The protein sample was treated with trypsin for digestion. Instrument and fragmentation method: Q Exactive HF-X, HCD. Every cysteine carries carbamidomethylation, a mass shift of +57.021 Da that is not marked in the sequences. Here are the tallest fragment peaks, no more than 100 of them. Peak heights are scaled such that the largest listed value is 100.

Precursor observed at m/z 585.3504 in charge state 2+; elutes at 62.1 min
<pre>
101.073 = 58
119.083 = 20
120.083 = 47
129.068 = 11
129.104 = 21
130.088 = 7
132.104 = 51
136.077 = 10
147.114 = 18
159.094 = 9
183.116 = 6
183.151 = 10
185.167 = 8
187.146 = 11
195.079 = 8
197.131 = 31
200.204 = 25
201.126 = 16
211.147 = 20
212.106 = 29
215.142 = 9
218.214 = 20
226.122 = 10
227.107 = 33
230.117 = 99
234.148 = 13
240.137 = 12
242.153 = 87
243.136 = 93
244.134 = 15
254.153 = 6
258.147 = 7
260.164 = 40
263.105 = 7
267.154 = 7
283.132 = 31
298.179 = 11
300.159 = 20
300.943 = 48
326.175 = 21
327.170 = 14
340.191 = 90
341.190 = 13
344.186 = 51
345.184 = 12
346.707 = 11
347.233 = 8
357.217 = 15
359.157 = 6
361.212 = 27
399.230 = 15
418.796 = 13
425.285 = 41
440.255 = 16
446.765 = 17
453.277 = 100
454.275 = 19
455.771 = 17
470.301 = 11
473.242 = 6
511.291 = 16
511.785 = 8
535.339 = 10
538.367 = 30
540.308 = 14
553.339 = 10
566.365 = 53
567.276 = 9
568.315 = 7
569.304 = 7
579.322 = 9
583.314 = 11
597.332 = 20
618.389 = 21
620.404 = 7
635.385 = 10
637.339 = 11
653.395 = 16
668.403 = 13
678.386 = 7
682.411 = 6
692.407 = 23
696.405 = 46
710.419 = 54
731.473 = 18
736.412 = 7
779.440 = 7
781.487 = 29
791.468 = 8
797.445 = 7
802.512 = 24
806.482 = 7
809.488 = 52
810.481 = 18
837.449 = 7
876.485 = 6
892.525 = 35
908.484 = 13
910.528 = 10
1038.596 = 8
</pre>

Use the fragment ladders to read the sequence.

Converting the precursor at m/z 585.3504 (2+) to neutral mass gives 1168.686 Da.

The y series is read from the C-terminus and starts from water plus a proton (19.018):
y1 132.104: +113.086 = L/I
y2 260.164: +128.060 = Q
y3 361.212: +101.048 = T
Remaining mass between the last y ion and MH+: 808.48 = an unassigned stretch

b-ion ladder, read starting at the N-terminus, from a single proton (1.007):
b2 211.147: +210.140 = a gap consistent with L/I + P
b3 340.191: +129.044 = E
b4 453.277: +113.086 = L/I
b5 566.365: +113.088 = L/I
b6 653.395: +87.030 = S
b7 710.419: +57.024 = G
b8 809.488: +99.069 = V
b9 910.528: +101.040 = T
b10 1038.596: +128.068 = Q
What is left from the last b ion to MH+ less water: 113.09 = L/I

So far the sequence reads (210.140 Da)ELLSGVTQL, with masses in place of the unread parts. L is written for L/I.

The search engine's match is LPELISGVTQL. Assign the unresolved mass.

LP accounts for the 210.140 gap (calc. 210.137).
Calculated mass 1168.670 Da; observed 1168.686 Da.

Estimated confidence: 98%
Fragment matches: 101.07: Imm-Q, 132.10: y1, 183.15: a2, 211.15: b2, 226.12: int(SGV-H2O), 240.14: int(ISG-H2O), 242.15: y2-H2O, 243.14: y2-NH3, 244.13: int(SGV), 258.15: int(ISG), 260.16: y2, 340.19: b3, 344.19: y3-NH3, 345.18: int(SGVT), 357.22: int(ISGV), 361.21: y3, 425.29: a4, 453.28: b4, 538.37: a5, 540.31: int(PELIS), 566.37: b5, 597.33: int(PELISG), 635.39: b6-H2O, 653.40: b6, 692.41: b7-H2O, 710.42: b7, 781.49: a8, 809.49: b8, 892.53: b9-H2O, 910.53: b9, 1038.60: b10